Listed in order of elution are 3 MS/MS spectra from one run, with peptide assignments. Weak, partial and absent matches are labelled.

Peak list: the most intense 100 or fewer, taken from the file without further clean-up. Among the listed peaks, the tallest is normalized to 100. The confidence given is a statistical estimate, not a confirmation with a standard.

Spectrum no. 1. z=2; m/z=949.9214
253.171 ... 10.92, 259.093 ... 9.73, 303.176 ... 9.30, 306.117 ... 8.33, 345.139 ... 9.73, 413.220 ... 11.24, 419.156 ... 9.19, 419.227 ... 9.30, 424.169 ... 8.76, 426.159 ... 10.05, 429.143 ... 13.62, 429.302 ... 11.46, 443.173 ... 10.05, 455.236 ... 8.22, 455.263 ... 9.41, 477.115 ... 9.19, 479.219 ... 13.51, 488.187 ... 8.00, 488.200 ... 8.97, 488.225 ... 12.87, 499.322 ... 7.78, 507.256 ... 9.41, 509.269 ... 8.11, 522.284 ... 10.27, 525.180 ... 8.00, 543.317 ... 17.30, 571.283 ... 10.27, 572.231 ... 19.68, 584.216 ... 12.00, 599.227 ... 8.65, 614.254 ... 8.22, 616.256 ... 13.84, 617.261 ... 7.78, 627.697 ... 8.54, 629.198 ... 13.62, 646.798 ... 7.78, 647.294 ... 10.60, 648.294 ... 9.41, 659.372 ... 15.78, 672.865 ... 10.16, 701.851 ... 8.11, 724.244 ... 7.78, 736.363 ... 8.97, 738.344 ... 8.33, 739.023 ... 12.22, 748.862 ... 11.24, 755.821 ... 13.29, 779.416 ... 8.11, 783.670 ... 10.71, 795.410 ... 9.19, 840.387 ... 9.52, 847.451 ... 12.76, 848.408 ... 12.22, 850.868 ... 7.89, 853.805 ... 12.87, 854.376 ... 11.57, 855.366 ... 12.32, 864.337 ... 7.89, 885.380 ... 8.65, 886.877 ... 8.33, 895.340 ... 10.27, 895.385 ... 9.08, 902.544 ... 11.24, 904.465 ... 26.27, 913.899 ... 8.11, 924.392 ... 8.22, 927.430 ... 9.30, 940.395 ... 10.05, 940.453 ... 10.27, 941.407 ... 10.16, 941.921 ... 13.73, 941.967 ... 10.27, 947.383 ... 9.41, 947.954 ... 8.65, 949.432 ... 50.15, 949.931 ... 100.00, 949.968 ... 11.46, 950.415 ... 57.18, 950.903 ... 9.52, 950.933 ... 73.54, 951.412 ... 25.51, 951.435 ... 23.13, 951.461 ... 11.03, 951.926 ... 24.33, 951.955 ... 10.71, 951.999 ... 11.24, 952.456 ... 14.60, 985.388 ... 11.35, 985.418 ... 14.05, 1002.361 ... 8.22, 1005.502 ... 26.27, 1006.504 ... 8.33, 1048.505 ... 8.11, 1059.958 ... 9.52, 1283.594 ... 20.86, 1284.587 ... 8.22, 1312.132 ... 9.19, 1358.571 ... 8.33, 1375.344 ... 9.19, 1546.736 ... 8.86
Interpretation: unassigned

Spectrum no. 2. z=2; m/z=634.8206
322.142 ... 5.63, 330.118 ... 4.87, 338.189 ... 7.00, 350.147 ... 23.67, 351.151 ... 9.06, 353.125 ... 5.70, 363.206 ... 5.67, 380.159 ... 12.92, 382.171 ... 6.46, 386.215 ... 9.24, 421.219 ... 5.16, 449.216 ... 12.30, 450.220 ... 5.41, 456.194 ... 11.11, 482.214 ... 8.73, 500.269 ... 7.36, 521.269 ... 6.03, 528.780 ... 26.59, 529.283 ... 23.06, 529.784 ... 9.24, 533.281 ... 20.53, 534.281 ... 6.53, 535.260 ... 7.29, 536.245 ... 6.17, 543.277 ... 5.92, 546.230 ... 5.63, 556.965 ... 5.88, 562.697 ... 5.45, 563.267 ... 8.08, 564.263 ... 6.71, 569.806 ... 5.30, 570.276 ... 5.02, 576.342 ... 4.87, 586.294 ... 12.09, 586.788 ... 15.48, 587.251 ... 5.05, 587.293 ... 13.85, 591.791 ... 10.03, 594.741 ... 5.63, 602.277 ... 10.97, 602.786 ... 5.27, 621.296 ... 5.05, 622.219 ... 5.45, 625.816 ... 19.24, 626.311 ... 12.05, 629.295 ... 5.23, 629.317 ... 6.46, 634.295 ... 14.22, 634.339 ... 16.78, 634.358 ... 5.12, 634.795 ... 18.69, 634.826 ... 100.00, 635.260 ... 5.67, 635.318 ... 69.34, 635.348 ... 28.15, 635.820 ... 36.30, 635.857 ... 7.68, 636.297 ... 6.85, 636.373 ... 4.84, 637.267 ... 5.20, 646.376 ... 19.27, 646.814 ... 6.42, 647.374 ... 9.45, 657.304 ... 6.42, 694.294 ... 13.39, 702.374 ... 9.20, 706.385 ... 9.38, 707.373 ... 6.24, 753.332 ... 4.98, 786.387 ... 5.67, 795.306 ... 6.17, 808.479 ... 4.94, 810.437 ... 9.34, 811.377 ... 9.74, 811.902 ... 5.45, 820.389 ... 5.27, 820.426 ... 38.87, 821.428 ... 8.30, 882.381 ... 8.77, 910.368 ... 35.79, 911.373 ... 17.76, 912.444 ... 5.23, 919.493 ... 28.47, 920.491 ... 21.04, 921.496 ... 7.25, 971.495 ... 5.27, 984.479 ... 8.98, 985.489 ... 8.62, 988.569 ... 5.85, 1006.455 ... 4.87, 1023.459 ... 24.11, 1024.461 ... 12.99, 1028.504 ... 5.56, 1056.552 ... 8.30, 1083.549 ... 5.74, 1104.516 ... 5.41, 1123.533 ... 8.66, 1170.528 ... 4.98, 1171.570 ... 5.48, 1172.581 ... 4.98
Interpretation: PDHVNMSELVK
Match confidence: 99%
Not ruled out: none
Mods: none
Molecular formula: C54H89N15O18S
Monoisotopic mass: 1267.6231 Da
Precursor error: +2.8 ppm
Ion assignments: [(820.426, "y7"), (910.368, "b8"), (919.493, "y8"), (528.780, "y9++"), (1023.459, "b9"), (350.147, "b3"), (529.283, "y9++ iso1"), (920.491, "y8 iso1"), (625.816, "precursor-H2O++"), (911.373, "b8 iso1"), (694.294, "b6"), (1024.461, "b9 iso1"), (449.216, "b4"), (586.294, "y10++"), (706.385, "y6"), (529.784, "y9++ iso2"), (351.151, "b3 iso1"), (882.381, "a8"), (821.428, "y7 iso1"), (1056.552, "y9"), (921.496, "y8 iso2"), (546.230, "b5-NH3"), (1171.570, "y10"), (450.220, "b4 iso1"), (1104.516, "b10-H2O"), (421.219, "a4"), (1172.581, "y10 iso1")]

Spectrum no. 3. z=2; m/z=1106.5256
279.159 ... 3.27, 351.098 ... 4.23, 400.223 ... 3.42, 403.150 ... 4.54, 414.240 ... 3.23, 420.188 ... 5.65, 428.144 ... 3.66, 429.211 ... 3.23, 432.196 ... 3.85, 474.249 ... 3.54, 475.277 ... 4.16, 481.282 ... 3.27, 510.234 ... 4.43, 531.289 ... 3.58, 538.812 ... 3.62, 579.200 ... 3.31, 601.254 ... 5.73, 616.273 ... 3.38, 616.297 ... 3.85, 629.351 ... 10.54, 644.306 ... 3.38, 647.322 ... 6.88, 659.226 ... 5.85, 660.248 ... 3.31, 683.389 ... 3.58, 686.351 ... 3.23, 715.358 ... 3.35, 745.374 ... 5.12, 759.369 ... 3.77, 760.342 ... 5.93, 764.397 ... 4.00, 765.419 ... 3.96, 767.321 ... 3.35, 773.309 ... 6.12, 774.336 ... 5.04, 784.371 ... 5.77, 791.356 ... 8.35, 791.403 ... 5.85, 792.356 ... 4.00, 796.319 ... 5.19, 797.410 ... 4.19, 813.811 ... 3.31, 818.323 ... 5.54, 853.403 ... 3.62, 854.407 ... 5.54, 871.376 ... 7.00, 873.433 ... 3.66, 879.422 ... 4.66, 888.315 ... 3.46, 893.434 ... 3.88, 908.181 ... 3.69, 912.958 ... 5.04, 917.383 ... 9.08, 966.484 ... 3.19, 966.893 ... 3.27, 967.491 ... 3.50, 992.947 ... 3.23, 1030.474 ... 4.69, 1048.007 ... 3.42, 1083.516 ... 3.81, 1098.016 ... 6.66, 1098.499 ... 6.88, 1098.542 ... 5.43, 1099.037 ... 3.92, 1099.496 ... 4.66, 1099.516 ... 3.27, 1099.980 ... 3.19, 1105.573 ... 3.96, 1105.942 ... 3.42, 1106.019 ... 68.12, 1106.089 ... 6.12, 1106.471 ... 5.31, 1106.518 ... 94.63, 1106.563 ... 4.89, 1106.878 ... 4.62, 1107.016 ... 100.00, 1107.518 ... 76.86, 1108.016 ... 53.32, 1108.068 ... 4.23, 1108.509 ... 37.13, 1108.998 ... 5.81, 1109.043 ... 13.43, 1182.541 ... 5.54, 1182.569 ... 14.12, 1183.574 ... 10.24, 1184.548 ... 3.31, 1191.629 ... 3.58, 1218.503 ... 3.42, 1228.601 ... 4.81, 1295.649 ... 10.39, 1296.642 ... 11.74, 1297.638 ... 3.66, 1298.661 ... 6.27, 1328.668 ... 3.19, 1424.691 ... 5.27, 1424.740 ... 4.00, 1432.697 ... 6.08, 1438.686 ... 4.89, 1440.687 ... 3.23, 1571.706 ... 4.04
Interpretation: not identified

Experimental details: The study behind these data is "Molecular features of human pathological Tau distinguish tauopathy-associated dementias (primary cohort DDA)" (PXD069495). This one is from Homo sapiens. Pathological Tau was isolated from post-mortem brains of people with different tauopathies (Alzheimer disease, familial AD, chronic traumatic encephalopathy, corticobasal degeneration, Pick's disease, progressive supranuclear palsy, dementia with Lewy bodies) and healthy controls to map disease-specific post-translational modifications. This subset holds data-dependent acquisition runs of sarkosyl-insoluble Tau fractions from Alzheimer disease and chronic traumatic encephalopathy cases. Enzyme: trypsin. Mass spectrometer used: timsTOF Pro.